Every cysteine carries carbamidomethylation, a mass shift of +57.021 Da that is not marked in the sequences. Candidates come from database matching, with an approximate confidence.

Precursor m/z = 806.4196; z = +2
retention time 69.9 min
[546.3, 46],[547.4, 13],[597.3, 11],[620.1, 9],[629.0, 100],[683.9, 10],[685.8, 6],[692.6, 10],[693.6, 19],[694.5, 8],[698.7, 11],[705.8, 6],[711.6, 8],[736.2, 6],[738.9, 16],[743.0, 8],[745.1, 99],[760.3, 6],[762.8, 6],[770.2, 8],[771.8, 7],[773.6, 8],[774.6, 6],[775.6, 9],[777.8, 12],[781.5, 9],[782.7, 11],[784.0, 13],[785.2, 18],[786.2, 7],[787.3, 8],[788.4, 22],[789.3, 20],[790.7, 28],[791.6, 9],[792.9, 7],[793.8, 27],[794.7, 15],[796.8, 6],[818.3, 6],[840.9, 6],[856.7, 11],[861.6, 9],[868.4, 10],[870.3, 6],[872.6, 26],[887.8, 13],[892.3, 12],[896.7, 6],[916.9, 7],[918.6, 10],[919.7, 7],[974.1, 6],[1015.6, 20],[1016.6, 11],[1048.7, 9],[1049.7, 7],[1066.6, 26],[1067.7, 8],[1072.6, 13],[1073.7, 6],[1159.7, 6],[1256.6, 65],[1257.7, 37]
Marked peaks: {"y4": 546.3, "y4 isotope": 547.4, "b7": 597.3, "y11++": 629.0, "y5": 693.6, "b9-H2O": 773.6, "y7": 918.6, "y8": 1015.6, "y8 isotope": 1016.6, "b11-H2O": 1048.7, "b11": 1066.6, "b11 isotope": 1067.7, "y9": 1072.6, "y9 isotope": 1073.7, "y10": 1159.7, "y11": 1256.6, "y11 isotope": 1257.7}
Peptide call: GGLQPSGPPQFPPYR[+14.0157]
Estimated probability: 0.99
Competing matches: none found
Elemental formula: C75H110N20O20
Mass error: +2.6 ppm
Matched intensity: 41%
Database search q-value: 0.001
Source protein: Protein PRRC2A (PRRC2A, P48634)
Location: 233-247

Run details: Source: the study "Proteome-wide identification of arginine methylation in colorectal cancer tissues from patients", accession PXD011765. Species: Homo sapiens. Experimental condition: material: colon tumour tissue, pooled from 10 patients; clinical group: colorectal cancer stage II and III. The peptides come from proteins digested with trypsin. Acquisition: CID on LTQ Orbitrap Velos. Low-resolution MS/MS; allow 0.5 m/z on fragment masses.